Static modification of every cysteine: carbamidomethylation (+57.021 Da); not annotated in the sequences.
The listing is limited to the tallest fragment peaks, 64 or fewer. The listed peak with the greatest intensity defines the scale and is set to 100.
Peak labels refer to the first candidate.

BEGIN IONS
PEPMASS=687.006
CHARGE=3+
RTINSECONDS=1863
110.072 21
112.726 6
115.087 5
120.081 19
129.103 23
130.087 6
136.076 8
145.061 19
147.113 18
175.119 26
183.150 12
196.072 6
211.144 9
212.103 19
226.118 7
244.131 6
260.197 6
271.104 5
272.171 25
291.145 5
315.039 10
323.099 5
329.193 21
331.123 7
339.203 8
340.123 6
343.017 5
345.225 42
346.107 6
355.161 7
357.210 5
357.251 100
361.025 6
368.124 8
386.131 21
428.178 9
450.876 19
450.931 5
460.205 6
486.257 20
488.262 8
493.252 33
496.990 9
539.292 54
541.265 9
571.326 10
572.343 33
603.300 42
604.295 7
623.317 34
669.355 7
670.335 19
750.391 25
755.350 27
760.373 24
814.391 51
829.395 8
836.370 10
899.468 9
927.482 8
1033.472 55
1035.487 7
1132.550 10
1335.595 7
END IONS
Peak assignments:
175.119  y1+
345.225  y3+
623.317  y5+
760.373  y6+
1033.472  y9+
1132.550  y10+
488.262  b4+
603.300  b5+
814.391  b7+
927.482  b8+
226.118  VGS-H2O internal
244.131  VGS internal
110.072  immonium H
136.076  immonium Y
Proposed peptide: SRIMDPNIVGSEHYDVAR
Assignment confidence: high, 99%
Runners-up: none found
PTMs: none; Formula: C87H139N27O29S; Calculated mass: 2057.9953 Da; Matched intensity: 32%; Neutral mass: 2057.996 Da

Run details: Sample organism: Homo sapiens. The fragmentation method was HCD.